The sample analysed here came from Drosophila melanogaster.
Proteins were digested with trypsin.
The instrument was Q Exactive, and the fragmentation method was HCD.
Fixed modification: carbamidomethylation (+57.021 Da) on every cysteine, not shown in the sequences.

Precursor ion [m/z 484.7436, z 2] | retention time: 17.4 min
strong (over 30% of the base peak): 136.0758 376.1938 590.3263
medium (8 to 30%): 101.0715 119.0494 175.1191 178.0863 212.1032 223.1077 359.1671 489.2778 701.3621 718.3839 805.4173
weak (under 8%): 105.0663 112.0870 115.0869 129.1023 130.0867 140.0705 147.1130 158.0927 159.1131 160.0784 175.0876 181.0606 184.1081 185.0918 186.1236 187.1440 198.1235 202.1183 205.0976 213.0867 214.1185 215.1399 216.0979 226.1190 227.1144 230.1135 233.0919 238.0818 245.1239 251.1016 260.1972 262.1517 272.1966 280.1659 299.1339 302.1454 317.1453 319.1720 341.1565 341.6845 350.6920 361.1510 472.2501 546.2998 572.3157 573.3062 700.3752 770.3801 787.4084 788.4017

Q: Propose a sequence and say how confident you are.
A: {"YSQTIGGSR": "very strong, 99%"}

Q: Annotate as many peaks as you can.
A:
immonium Y	136.0758
y4	376.1938
y6	590.3263
y5	489.2778
immonium Q	101.0715
y8	805.4173
a2	223.1077
y4-17	359.1671
y7	718.3839
y1	175.1191
y7-17	701.3621
int QT-18	212.1032
y1-17	158.0927
int SQ	216.0979
int SQT-18	299.1339
y2-17	245.1239
y3	319.1720
int TI-28	187.1440
int SQT	317.1453
y3-17	302.1454
y8-18	787.4084
b2	251.1016
y7-18^2	350.6920
y7-18	700.3752
immonium R-17	112.0870
y5-17	472.2501
b3-18	361.1510
y2	262.1517
y6-18	572.3157
b2-18	233.0919
int QT-28	202.1183
int QT	230.1135
int TI	215.1399

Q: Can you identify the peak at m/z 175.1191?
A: Ion y1 is the peak at m/z 175.1191: the last residue (R), charge 1+.

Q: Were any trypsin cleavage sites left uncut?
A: No missed sites.

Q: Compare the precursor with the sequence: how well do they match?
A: Referenced to the computed m/z of 484.7434, the error is +0.3 ppm.